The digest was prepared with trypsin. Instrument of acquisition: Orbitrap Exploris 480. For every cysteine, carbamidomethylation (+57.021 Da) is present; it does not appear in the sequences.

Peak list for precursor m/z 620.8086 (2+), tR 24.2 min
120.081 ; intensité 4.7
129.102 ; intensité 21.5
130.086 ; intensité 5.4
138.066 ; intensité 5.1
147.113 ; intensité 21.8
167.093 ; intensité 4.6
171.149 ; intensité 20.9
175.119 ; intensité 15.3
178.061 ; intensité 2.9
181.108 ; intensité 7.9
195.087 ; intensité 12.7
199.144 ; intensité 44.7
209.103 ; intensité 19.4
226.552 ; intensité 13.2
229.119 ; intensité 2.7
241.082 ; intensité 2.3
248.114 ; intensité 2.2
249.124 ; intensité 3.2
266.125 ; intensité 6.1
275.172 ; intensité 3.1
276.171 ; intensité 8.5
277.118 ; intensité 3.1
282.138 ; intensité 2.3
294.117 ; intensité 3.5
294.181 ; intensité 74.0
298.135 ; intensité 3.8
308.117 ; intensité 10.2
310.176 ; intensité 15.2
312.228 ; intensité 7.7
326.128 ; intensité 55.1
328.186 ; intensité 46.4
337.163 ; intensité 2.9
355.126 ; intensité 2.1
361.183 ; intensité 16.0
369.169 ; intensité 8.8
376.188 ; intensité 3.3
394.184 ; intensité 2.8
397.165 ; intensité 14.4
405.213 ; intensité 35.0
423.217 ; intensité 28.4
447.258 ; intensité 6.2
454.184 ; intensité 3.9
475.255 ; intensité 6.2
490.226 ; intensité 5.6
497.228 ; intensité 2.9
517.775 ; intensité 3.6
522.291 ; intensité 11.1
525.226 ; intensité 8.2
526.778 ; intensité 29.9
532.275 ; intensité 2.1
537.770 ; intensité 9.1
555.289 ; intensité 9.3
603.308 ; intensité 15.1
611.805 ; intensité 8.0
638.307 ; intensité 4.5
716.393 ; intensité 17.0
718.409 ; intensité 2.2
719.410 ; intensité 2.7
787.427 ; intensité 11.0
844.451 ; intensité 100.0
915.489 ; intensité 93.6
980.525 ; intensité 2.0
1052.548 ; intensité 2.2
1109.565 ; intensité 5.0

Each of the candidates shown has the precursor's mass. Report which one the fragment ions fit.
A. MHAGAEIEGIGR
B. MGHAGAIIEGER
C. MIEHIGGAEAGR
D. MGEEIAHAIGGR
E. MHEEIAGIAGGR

Answer B: MGHAGAIIEGER. The matched b and y ions number 5 for A, 17 for B, 3 for C, 5 for D and 3 for E.

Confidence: 99%
Peak identities: internal-GH-28 167.093; y1 175.119; internal-HA-28 181.108; internal-GH 195.087; internal-HA 209.103; internal-GHA 266.125; a3 298.135; b3-18 308.117; b3 326.128; internal-HAGA 337.163; y3 361.183; a4 369.169; b4 397.165; b5 454.184; y4 490.226; a6 497.228; y10-18^2+ 517.775; b6 525.226; y10^2+ 526.778; y11^2+ 555.289; y5 603.308; p-18^2+ 611.805; b7 638.307; y6 716.393; y7 787.427; y8 844.451; y9 915.489; y10 1052.548; y11 1109.565